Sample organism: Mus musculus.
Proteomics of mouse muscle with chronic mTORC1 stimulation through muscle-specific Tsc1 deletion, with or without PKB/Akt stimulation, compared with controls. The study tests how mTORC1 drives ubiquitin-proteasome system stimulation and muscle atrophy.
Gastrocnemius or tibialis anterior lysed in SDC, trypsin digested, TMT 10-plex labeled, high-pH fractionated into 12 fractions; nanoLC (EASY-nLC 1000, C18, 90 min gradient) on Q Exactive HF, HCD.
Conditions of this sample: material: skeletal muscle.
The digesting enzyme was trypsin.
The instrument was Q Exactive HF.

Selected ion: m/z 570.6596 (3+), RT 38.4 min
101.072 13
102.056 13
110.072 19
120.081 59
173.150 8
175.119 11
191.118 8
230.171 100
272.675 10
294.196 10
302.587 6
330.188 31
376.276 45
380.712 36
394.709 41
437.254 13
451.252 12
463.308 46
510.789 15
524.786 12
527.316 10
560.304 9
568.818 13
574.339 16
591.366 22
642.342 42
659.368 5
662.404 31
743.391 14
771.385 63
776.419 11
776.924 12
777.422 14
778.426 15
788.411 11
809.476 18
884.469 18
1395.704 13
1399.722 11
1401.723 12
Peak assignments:
m/z 230.171: intact tag
m/z 771.385: b5-NH3
m/z 120.081: immonium F
m/z 463.308: y2
m/z 376.276: y1
m/z 642.342: b4-NH3
m/z 394.709: b5²⁺
m/z 330.188: b4²⁺
m/z 662.404: y4
m/z 591.366: y3
m/z 884.469: b6-NH3
m/z 809.476: y5
m/z 574.339: y3-NH3
m/z 101.072: immonium Q
m/z 102.056: immonium E
m/z 524.786: b7²⁺
m/z 451.252: b6²⁺
m/z 788.411: b5
m/z 527.316: b3-NH3
m/z 272.675: b3²⁺
m/z 560.304: b8²⁺
m/z 659.368: b4
Suggested sequence: [TMT6plex]-ASRDEIFAQSK[TMT6plex] (prob. 0.99)
PTMs: a TMT 6/10/11-plex tag on the N-terminus and a TMT 6/10/11-plex tag on K11; Elemental formula: C69[13C]8H126N18[15N]2O23; Theoretical neutral mass: 1708.9514 Da; Intensity explained: 72%; Cleavages seen: 8 of 10; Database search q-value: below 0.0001; Protein match: Myosin-10 (Myh10, Q61879); Species: Mus musculus